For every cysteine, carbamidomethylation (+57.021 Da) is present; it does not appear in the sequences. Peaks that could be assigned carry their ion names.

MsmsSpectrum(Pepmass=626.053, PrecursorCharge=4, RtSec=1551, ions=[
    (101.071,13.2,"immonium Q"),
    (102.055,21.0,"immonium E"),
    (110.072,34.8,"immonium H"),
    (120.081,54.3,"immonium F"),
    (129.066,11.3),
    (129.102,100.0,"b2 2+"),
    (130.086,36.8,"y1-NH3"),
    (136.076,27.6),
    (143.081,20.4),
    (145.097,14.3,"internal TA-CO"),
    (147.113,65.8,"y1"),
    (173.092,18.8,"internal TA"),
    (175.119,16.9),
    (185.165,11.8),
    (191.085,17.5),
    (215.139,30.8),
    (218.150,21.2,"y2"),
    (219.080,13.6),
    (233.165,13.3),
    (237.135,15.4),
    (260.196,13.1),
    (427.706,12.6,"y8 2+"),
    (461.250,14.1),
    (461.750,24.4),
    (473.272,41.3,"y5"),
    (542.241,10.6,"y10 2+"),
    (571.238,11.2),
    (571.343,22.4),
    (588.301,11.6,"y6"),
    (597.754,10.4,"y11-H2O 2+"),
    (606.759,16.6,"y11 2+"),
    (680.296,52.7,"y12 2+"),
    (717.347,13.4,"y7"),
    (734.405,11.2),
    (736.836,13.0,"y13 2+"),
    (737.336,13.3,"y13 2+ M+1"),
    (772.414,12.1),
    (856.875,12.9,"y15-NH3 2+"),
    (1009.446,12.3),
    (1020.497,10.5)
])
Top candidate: KKDQVTAQEIFQ[Deamidated]DNHEDGPTAK selected as M+1
How sure: 0.65
Close rivals: KKDQ[Deamidated]VTAQEIFQ[Deamidated]DNHEDGPTAK (prob. 0.15); KKDQVTAQ[Deamidated]EIFQ[Deamidated]DNHEDGPTAK (prob. 0.05)
Protein: X-ray repair cross-complementing protein 5 (XRCC5, P13010)
Taxon: Homo sapiens

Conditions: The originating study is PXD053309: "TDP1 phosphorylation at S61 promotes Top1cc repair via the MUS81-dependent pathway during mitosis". Species: Homo sapiens. Digestion: trypsin. Run on Q Exactive, fragmented with HCD.